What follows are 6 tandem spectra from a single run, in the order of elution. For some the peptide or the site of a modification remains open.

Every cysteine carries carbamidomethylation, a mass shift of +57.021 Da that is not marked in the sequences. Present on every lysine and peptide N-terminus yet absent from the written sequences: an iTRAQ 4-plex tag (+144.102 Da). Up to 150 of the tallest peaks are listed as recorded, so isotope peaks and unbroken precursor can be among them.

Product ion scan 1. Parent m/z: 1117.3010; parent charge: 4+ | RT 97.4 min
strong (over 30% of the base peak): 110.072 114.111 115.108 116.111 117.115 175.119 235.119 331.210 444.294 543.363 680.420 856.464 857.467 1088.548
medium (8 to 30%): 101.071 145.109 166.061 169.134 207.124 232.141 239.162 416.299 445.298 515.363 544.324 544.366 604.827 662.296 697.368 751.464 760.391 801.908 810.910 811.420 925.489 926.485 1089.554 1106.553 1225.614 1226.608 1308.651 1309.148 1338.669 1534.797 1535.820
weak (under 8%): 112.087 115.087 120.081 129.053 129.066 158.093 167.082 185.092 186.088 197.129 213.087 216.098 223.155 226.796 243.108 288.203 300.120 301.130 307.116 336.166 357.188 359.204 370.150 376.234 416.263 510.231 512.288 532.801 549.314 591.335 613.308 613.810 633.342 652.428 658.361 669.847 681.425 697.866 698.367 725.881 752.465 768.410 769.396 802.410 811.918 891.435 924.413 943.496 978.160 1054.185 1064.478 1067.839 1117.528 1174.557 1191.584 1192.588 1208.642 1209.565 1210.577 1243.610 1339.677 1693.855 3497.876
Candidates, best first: no reliable match

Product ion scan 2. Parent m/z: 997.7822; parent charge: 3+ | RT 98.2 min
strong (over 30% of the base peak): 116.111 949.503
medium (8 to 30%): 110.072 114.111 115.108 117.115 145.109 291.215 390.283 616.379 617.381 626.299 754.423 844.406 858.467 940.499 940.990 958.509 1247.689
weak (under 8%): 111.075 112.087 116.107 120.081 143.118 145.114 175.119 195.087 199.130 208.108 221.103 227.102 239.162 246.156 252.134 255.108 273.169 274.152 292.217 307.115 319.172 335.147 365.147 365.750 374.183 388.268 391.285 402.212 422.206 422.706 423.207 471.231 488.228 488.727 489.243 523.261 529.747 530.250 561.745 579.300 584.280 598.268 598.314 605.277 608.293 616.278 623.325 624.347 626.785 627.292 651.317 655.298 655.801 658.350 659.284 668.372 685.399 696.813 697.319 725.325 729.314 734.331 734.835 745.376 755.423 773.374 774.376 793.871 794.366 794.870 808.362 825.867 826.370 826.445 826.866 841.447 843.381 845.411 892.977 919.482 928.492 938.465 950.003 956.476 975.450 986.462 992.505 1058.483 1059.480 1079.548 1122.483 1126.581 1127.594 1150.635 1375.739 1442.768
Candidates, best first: no reliable match

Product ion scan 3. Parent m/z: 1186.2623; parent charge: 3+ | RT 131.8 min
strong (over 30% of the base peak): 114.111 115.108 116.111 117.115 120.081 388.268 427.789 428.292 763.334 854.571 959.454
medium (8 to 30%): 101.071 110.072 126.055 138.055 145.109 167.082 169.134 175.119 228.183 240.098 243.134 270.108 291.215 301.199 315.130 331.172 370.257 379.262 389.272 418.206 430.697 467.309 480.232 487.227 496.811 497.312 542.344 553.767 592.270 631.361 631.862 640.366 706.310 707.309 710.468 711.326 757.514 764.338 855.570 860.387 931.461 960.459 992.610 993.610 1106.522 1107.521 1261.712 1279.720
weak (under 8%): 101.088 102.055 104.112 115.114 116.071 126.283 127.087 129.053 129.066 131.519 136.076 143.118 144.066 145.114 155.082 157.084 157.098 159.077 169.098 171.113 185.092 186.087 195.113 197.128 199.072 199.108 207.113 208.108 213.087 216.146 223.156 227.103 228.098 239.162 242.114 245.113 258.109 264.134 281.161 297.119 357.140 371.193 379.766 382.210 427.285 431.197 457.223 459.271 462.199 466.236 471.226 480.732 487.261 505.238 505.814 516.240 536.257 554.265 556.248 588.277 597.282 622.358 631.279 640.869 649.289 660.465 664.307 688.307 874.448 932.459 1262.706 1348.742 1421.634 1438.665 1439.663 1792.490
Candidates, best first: unidentified

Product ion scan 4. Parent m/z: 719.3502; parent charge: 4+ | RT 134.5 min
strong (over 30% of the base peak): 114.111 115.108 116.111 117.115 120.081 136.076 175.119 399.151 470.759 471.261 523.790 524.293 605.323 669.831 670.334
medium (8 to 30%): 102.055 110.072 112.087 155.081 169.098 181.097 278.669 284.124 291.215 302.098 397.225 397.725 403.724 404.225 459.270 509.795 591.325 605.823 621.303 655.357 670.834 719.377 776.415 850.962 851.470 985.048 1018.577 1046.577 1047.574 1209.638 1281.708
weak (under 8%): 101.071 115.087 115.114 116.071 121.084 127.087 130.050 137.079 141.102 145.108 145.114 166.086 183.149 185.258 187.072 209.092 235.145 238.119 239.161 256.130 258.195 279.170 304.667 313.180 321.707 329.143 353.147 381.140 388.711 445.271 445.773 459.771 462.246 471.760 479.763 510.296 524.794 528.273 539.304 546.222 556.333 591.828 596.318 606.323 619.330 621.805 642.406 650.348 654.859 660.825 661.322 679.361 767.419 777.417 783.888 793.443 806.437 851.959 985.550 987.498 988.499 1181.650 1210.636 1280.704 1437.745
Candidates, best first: unidentified

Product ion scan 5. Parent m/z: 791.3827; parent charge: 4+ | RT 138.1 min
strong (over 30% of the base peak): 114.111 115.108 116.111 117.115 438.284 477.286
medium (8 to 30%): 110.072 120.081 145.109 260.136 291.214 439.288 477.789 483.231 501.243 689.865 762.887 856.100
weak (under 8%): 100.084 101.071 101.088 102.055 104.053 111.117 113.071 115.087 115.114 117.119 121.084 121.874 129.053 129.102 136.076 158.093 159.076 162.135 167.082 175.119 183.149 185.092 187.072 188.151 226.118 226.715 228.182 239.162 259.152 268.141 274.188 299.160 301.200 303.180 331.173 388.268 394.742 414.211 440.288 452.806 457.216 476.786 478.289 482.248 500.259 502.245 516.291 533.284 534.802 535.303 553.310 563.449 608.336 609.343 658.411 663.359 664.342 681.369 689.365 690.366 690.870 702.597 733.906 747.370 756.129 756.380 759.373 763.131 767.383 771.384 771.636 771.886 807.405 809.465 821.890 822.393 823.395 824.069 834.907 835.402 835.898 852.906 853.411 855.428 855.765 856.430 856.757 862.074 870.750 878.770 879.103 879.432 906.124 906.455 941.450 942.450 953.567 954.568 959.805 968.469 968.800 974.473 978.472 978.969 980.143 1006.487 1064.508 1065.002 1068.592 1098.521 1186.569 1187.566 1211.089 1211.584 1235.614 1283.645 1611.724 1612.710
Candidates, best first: none found

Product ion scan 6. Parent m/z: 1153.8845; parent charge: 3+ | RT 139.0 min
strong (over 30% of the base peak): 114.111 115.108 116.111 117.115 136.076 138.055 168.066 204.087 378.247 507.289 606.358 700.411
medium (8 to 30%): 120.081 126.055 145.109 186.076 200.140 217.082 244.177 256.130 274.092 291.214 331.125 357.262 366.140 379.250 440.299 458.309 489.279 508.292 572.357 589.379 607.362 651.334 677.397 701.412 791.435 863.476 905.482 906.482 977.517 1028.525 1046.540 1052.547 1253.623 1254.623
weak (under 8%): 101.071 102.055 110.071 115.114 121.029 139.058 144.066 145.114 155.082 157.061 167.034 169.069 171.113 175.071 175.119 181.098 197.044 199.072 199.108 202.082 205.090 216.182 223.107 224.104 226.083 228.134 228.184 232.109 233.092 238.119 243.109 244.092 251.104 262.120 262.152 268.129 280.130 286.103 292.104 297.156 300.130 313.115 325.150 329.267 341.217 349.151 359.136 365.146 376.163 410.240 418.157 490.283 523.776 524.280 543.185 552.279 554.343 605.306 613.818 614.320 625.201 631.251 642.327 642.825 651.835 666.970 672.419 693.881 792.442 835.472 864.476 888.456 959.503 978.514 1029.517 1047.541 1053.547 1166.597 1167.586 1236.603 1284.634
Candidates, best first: no peptide assigned

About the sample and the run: Sample from Mus musculus. Sample conditions: material: primary astrocytes; extract: singly phosphorylated peptides; fraction: 2. The protease here was trypsin. Analysis was carried out on Q Exactive.